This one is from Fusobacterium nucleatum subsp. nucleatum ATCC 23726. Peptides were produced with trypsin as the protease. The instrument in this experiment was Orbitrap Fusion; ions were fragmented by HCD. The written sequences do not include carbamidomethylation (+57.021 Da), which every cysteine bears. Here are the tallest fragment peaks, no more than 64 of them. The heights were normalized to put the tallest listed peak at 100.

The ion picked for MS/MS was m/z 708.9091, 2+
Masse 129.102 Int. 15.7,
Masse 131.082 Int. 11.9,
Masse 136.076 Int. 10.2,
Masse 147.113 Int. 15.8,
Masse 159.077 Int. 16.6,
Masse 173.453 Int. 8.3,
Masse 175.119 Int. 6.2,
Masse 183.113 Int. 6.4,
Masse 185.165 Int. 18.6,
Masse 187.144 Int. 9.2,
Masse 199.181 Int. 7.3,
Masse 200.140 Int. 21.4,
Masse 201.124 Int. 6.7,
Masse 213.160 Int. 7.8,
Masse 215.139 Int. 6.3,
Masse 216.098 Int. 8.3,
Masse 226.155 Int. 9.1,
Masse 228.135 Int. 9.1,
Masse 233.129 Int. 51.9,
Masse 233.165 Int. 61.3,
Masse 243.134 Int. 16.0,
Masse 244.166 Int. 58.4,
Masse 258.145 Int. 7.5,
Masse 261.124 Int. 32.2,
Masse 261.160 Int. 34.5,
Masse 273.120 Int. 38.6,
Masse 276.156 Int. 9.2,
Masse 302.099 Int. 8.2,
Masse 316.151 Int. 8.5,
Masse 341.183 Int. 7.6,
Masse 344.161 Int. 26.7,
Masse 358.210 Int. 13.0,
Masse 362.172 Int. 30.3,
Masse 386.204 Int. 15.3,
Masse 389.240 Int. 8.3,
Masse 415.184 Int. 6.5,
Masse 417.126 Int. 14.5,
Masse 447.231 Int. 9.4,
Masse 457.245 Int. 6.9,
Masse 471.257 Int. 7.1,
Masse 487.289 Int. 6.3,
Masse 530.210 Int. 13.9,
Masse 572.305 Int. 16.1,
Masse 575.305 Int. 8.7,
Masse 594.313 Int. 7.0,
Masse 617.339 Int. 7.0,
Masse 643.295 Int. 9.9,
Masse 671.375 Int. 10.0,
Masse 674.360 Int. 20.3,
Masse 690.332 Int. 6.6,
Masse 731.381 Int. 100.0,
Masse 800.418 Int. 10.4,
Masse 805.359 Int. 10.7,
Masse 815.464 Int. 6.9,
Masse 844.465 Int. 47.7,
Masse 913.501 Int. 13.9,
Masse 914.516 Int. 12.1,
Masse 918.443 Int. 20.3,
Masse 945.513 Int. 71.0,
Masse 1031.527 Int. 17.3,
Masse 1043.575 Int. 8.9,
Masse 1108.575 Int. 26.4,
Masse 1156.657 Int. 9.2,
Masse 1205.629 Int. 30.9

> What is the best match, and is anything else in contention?
* FIIEVTNIKDPK, probability 99%

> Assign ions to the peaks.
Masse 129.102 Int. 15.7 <y_1-H2O>,
Masse 131.082 Int. 11.9 <unassigned>,
Masse 136.076 Int. 10.2 <unassigned>,
Masse 147.113 Int. 15.8 <y_1>,
Masse 159.077 Int. 16.6 <unassigned>,
Masse 173.453 Int. 8.3 <unassigned>,
Masse 175.119 Int. 6.2 <unassigned>,
Masse 183.113 Int. 6.4 <unassigned>,
Masse 185.165 Int. 18.6 <unassigned>,
Masse 187.144 Int. 9.2 <unassigned>,
Masse 199.181 Int. 7.3 <unassigned>,
Masse 200.140 Int. 21.4 <unassigned>,
Masse 201.124 Int. 6.7 <unassigned>,
Masse 213.160 Int. 7.8 <unassigned>,
Masse 215.139 Int. 6.3 <unassigned>,
Masse 216.098 Int. 8.3 <unassigned>,
Masse 226.155 Int. 9.1 <y_2-H2O>,
Masse 228.135 Int. 9.1 <unassigned>,
Masse 233.129 Int. 51.9 <unassigned>,
Masse 233.165 Int. 61.3 <a_2>,
Masse 243.134 Int. 16.0 <unassigned>,
Masse 244.166 Int. 58.4 <y_2>,
Masse 258.145 Int. 7.5 <unassigned>,
Masse 261.124 Int. 32.2 <unassigned>,
Masse 261.160 Int. 34.5 <b_2>,
Masse 273.120 Int. 38.6 <unassigned>,
Masse 276.156 Int. 9.2 <unassigned>,
Masse 302.099 Int. 8.2 <unassigned>,
Masse 316.151 Int. 8.5 <unassigned>,
Masse 341.183 Int. 7.6 <y_3-H2O>,
Masse 344.161 Int. 26.7 <unassigned>,
Masse 358.210 Int. 13.0 <unassigned>,
Masse 362.172 Int. 30.3 <unassigned>,
Masse 386.204 Int. 15.3 <unassigned>,
Masse 389.240 Int. 8.3 <unassigned>,
Masse 415.184 Int. 6.5 <unassigned>,
Masse 417.126 Int. 14.5 <unassigned>,
Masse 447.231 Int. 9.4 <unassigned>,
Masse 457.245 Int. 6.9 <unassigned>,
Masse 471.257 Int. 7.1 <NIKD internal>,
Masse 487.289 Int. 6.3 <y_4>,
Masse 530.210 Int. 13.9 <unassigned>,
Masse 572.305 Int. 16.1 <unassigned>,
Masse 575.305 Int. 8.7 <unassigned>,
Masse 594.313 Int. 7.0 <unassigned>,
Masse 617.339 Int. 7.0 <unassigned>,
Masse 643.295 Int. 9.9 <unassigned>,
Masse 671.375 Int. 10.0 <unassigned>,
Masse 674.360 Int. 20.3 <unassigned>,
Masse 690.332 Int. 6.6 <unassigned>,
Masse 731.381 Int. 100.0 <unassigned>,
Masse 800.418 Int. 10.4 <b_7-NH3>,
Masse 805.359 Int. 10.7 <unassigned>,
Masse 815.464 Int. 6.9 <y_7>,
Masse 844.465 Int. 47.7 <unassigned>,
Masse 913.501 Int. 13.9 <b_8-NH3>,
Masse 914.516 Int. 12.1 <unassigned>,
Masse 918.443 Int. 20.3 <unassigned>,
Masse 945.513 Int. 71.0 <unassigned>,
Masse 1031.527 Int. 17.3 <unassigned>,
Masse 1043.575 Int. 8.9 <y_9>,
Masse 1108.575 Int. 26.4 <unassigned>,
Masse 1156.657 Int. 9.2 <y_10>,
Masse 1205.629 Int. 30.9 <unassigned>
Probable co-eluting peptide: SANIILDDADIEK/2 at m/z 708.87, with 159.077 b_2 | 273.120 b_3 | 276.156 y_2 | 386.204 b_4 | 389.240 y_3 | 575.305 y_5 | 690.332 y_6 | 805.359 y_7 | 918.443 y_8 | 1031.527 y_9